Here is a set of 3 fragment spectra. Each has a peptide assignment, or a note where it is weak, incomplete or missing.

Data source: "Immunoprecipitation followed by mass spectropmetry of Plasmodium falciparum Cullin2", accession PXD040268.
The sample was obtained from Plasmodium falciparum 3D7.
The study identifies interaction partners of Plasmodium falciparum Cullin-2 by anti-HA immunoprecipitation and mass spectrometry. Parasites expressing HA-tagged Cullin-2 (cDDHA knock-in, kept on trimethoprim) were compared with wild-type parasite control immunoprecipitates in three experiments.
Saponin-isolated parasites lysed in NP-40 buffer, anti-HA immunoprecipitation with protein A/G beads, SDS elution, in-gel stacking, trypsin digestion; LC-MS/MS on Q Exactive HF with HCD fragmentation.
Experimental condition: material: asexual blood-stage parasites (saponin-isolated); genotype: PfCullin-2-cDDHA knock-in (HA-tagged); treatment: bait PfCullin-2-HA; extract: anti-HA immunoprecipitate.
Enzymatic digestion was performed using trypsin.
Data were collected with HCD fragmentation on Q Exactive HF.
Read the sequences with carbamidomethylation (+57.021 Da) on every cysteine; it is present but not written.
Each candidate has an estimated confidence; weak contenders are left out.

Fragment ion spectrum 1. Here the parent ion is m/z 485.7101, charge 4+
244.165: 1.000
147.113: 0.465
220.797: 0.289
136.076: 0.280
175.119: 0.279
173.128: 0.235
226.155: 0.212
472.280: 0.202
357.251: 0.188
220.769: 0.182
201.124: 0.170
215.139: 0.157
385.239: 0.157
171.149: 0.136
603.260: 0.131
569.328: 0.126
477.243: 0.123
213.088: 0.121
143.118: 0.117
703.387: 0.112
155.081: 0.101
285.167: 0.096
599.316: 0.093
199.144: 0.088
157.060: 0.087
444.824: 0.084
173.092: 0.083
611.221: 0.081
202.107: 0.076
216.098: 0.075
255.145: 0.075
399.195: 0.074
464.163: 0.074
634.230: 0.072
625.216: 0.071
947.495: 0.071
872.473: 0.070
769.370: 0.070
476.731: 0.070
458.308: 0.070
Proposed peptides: {"NECFLSHKDDSPDLPK + a calcium ion in place of two protons (+37.947 Da) (site open)": 0.40}
Interpreted peaks:
- 147.113: y1
- 226.155: y2-H2O
- 244.165: y2
- 285.167: y5²⁺
- 357.251: y3
- 472.280: y4
- 569.328: y5
- 634.230: b10-NH3²⁺

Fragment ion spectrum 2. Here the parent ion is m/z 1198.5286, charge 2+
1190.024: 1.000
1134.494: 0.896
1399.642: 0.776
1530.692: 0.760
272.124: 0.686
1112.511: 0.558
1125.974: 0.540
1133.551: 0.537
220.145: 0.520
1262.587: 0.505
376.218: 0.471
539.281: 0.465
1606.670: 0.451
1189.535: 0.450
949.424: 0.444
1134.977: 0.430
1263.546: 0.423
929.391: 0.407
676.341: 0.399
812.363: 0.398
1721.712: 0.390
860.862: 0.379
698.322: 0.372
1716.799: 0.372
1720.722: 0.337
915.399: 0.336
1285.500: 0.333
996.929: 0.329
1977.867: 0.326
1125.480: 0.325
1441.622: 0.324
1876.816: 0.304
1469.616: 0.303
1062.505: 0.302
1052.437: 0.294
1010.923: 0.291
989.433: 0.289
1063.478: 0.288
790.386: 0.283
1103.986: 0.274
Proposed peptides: {"GDVFTCSVMHEALHNHYTQK and a sodium ion in place of a proton (+21.982 Da), position not fixed by the fragments": 0.90}
Interpreted peaks:
- 272.124: b3
- 376.218: y3
- 539.281: y4
- 676.341: y5
- 790.386: y6
- 860.862: b15²⁺
- 929.391: b16²⁺
- 989.433: y16²⁺
- 1010.923: b17²⁺
- 1052.437: b18-H2O²⁺
- 1103.986: y18-NH3²⁺
- 1112.511: y18²⁺
- 1125.480: b19²⁺
- 1125.974: b19²⁺ isotope
- 1189.535: precursor-H2O²⁺
- 1190.024: precursor-NH3²⁺
- 1262.587: y10
- 1285.500: b11
- 1399.642: y11
- 1441.622: a13
- 1469.616: b13
- 1530.692: y12
- 1606.670: b14
- 1716.799: y14
- 1720.722: b15
- 1721.712: b15 isotope
- 1876.816: y15
- 1977.867: y16

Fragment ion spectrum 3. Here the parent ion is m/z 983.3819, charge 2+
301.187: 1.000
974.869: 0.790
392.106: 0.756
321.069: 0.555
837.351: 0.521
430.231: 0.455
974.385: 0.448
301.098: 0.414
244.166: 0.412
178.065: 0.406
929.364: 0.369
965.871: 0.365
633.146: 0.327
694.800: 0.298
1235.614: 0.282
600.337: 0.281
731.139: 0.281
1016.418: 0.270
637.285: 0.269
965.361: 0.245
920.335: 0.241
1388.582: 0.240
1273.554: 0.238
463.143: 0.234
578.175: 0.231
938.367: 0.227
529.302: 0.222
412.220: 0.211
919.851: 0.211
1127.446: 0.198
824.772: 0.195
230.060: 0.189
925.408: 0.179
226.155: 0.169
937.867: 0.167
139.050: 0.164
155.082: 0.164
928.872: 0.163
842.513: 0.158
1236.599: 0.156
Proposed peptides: unassigned